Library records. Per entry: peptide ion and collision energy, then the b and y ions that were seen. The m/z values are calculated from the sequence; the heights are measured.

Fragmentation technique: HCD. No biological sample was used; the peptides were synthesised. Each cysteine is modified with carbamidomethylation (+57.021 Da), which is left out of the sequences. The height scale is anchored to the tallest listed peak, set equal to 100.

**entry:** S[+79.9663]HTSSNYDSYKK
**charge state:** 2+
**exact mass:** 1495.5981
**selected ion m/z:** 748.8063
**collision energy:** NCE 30
Mass	abundance (%)	ion
1192.548	100	y10
1091.500	65	y9
305.065	62	b2
525.303	46	y4
1004.468	36	y8
275.208	35	y2
665.307	28	y11++
147.113	27	y1
406.112	19	b3
803.393	18	y6
972.310	14	b8
438.271	12	y3
640.330	9	y5
$$$$

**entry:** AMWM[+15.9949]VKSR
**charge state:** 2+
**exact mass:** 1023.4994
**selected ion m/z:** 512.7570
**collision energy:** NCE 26
Mass	abundance (%)	ion
411.718	100	y6++
822.429	45	y6
477.238	32	y7++
636.350	27	y5
489.314	25	y4
390.246	18	y3
262.151	14	y2
203.085	12	b2
536.200	10	b4
389.164	9	b3
175.119	6	y1
318.679	4	y5++
635.268	4	b5
850.395	1	b7
$$$$

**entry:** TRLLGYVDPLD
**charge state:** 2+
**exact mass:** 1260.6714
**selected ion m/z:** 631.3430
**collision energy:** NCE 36
Mass	abundance (%)	ion
918.504	100	b8
704.409	33	b6
344.182	18	y3
803.477	14	b7
247.129	7	y2
541.346	7	b5
484.324	5	b4
1015.557	3	b9
258.156	2	b2
371.240	2	b3
459.209	2	y4
352.708	1	b6++
$$$$

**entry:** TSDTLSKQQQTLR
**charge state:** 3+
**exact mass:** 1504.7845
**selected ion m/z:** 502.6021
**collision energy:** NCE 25
Mass	abundance (%)	ion
659.360	100	y11++
601.846	35	y10++
702.876	34	y12++
494.780	31	y8++
551.322	24	y9++
189.087	22	b2
304.114	6	b3
773.426	6	y6
451.264	5	y7++
517.309	5	y4
645.368	5	y5
389.251	4	y3
405.162	4	b4
175.119	2	y1
518.246	2	b5
988.553	2	y8
901.521	1	y7
$$$$

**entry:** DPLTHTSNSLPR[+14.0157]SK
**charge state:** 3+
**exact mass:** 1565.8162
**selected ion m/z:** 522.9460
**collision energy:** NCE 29
Mass	abundance (%)	ion
501.314	100	y4
621.333	45	y11++
677.875	33	y12++
570.810	27	y10++
953.432	15	b9
477.220	14	b9++
213.087	13	b2
251.161	10	y4++
326.171	4	b3
433.704	4	b8++
614.398	4	y5
902.505	4	y8
$$$$

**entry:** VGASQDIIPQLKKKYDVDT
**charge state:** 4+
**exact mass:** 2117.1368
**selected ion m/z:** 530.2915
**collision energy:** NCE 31
Mass	abundance (%)	ion
667.869	100	y11++
724.411	30	y12++
120.066	26	y1
558.252	26	b6
671.336	14	b7
838.467	8	y14++
780.953	6	y13++
619.343	5	y10++
157.097	4	b2
228.134	3	b3
235.092	3	y2
315.166	3	b4
443.225	3	b5
1109.620	3	y9
868.441	2	y7
996.536	2	y8
445.582	1	y11+++
631.011	1	y16+++
$$$$

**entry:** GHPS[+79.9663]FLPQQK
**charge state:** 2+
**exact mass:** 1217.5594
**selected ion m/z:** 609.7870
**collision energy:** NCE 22
Mass	abundance (%)	ion
195.088	100	b2
1024.486	79	y8
500.283	39	y4
512.747	25	y8++
719.291	25	b6
147.113	5	y1
275.171	5	y2
581.276	5	y9++
613.367	5	y5
1072.461	5	b9
760.435	4	y6
944.403	4	b8
459.139	2	b4
$$$$